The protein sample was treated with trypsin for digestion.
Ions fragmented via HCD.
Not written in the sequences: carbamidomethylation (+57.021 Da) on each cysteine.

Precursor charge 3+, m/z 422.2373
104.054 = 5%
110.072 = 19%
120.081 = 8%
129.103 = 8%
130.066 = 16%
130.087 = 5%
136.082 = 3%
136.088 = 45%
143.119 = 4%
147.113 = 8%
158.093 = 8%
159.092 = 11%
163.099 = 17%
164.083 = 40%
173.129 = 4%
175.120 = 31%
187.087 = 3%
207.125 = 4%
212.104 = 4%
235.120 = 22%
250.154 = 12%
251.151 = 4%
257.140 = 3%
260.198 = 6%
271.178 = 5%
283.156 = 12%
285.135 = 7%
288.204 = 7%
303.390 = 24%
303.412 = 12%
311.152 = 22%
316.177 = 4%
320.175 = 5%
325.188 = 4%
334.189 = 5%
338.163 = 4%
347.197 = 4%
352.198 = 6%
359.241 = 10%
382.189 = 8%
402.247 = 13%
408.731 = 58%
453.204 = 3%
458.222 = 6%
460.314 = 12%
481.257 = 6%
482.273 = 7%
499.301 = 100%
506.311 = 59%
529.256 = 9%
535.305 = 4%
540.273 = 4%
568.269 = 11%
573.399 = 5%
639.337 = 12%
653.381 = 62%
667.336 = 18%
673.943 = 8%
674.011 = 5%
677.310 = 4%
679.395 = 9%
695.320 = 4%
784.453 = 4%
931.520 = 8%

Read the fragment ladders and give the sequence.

From precursor m/z 422.2373 and charge 3+, the neutral mass comes to 1263.690 Da.

y series from the C-terminal end, starting value H2O + H+ (19.018):
y1 175.120: +156.102 = R
y2 288.204: +113.084 = L/I
y3 402.247: +114.043 = N
y4 499.301: +97.054 = P
y6 784.453: +285.152 = a gap that may be E + R, or V + W (this step gives no order)
y7 931.520: +147.067 = F
From the end of the y ladder to the whole peptide (MH+): 333.18 = a gap, left open

Starting from a proton (1.007), the b series reads from the N-terminus:
b? 334.189: +333.182 = a gap, left open
b? 481.257: +147.068 = F
b? 667.336: +186.079 = W

From b 667.336, y 499.301 and the neutral mass: 99.07 = V

Putting the steps together: <gap 333.182>FWVPNLR. This is not a full sequence. I and L are not distinguished.

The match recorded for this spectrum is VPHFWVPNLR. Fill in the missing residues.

- VPH: calculated 333.180, observed 333.182
Whole peptide: calculated 1263.688 Da, measured 1263.690.

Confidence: 99%
Peaks accounted for: imm(H) 110.07 | imm(F) 120.08 | y1-NH3 158.09 | imm(W) 159.09 | y1 175.12 | y4++ 250.15 | y2-NH3 271.18 | y2 288.20 | b3-H2O 316.18 | internal-PNL 325.19 | b3 334.19 | internal-PHF 382.19 | y3 402.25 | b4 481.26 | y4-NH3 482.27 | y4 499.30 | internal-PHFW 568.27 | b5 667.34 | y6 784.45 | y7 931.52